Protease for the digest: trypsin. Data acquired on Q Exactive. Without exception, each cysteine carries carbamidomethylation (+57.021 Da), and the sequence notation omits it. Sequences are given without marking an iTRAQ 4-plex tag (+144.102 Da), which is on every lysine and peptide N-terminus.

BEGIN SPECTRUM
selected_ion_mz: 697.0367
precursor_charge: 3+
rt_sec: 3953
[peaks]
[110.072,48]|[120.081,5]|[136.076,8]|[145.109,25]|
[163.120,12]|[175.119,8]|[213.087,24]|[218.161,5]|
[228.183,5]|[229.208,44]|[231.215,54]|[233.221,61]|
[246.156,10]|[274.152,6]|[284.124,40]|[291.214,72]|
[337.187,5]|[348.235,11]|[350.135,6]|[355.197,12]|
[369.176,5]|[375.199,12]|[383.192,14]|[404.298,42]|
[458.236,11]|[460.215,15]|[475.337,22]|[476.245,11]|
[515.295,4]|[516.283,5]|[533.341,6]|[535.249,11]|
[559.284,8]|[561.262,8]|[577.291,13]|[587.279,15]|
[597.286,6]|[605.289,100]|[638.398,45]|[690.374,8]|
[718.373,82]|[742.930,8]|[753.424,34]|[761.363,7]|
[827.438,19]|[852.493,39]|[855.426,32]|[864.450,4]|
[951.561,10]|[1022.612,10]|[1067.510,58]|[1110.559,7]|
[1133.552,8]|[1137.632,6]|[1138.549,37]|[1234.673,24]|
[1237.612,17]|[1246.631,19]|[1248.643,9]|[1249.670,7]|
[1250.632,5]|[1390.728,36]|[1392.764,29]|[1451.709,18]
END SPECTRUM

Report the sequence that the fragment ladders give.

The neutral mass of the precursor (m/z 697.0367, 3+) is 2088.088 Da.

The y series goes from the C-terminus, and its starting value is water plus a proton (19.018):
y1 291.214: +272.196 = K(+144.10)
y2 404.298: +113.084 = L/I
y3 475.337: +71.039 = A
y4 638.398: +163.061 = Y
y5 753.424: +115.026 = D
y6 852.493: +99.069 = V
y7 951.561: +99.068 = V
y 1137.632: +186.071 = possibly W, or A + D, or E + G
y 1234.673: +97.041 = P
The gap from the last y ion to the whole peptide (MH+) is 854.42, which corresponds to an open gap

b-ion ladder, read starting at the N-terminus, from a single proton (1.007):
b1 246.156: +245.149 = T with the terminal +144.10
b2 375.199: +129.043 = E
b3 476.245: +101.046 = T
b4 605.289: +129.044 = E
b5 718.373: +113.084 = L/I
b6 855.426: +137.053 = H
b8 1067.510: +212.084 = possibly D + P
b9 1138.549: +71.039 = A
b10 1237.612: +99.063 = V
b12 1451.709: +214.097 = possibly D + V

Across the two ladders, b 1067.510 to the complement of y 1137.632: 115.04 = D

Match: TETELHPDAVVDYALK, calculated mass 2088.098 Da. Caveat: nothing in these steps tells L from I.

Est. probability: 0.99
Ion assignments:
b4 605.289
b5 718.373
y1 291.214
b8 1067.510
imm(H) 110.072
y4 638.398
y2 404.298
internal PDA 284.124
y6 852.493
b9 1138.549
y5 753.424
b6 855.426
tag ion 145.109
y10 1234.673
internal PD 213.087
y3 475.337
a6 827.438
b12 1451.709
b10 1237.612
b4-H2O 587.279
internal PDAV 383.192
a4 577.291
b2 375.199
b3-H2O 458.236
b3 476.245
y7 951.561
b1 246.156
imm(Y) 136.076
a5 690.374
a9 1110.559
y9 1137.632
internal DYA 350.135
internal PDAVVD 597.286
a1 218.161